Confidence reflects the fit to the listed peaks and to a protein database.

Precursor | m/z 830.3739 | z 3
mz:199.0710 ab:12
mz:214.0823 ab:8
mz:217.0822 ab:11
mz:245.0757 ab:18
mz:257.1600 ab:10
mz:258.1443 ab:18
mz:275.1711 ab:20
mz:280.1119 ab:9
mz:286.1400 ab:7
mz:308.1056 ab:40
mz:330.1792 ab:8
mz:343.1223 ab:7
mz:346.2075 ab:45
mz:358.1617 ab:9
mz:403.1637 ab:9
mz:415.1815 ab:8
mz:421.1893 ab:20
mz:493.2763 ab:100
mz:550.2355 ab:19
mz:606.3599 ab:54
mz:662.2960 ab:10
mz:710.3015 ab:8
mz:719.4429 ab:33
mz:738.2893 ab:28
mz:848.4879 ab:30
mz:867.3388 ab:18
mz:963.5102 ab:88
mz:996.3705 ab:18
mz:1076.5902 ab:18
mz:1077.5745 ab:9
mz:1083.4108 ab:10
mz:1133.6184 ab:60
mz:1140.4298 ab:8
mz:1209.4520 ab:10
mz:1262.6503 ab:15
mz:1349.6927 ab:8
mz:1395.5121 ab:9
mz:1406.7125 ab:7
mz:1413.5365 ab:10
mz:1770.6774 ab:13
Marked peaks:
- y2 +QK, 275.17
- y3 +A, 346.21
- y4 +F, 493.28
- y5 +I, 606.36
- y6 +L, 719.44
- y7 +E, 848.49
- y8 +D, 963.51
- y9 +L, 1076.59
- y10 +G, 1133.62
- y11 +E, 1262.65
- y12 +S, 1349.69
- y13 +G, 1406.71
- b2 +FC[+57.0215], 308.11
- b3 +L, 421.19
- b4 +E, 550.24
- b6 +GM, 738.29
- b7 +E, 867.34
- b8 +E, 996.37
- b9 +S, 1083.41
- b10 +G, 1140.43
- b13 +SEG, 1413.54
- b16 +LDE, 1770.68
- y2-H2O, 257.16
- y2-NH3, 258.14
- b11-H2O, 1209.45
- b13-H2O, 1395.51
- a2, 280.11
- a6, 710.30
- int. ES-H2O, 199.07
- int. ES, 217.08
- int. DE, 245.08
- int. GLD, 286.14
- int. LDE, 358.16
- int. C[+57.0215]LE, 403.16
- int. EGLD, 415.18
Top candidate: FC[+57.0215]LEGMEESGSEGLDELIFAQK
Match probability: 99%
Mods: carbamidomethylation on C2; Precursor mass error: -5.6 ppm; Share of listed intensity explained: 95%; Bonds covered: 18 of 21; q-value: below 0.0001; Protein match: Cytosolic non-specific dipeptidase (Cndp2, G3I692); Location: 160-181; Measured neutral mass: 2488.100 Da; Order not fixed by the main ion series: F1-C2, G5-M6, Q21-K22

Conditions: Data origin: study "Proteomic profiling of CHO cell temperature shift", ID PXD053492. Taxon: Cricetulus griseus. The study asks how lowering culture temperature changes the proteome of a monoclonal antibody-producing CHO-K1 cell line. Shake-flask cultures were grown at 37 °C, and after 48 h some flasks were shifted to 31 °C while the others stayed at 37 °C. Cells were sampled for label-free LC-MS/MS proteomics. The protein sample was treated with trypsin for digestion. Mass spectrometer Orbitrap Eclipse, fragmentation HCD.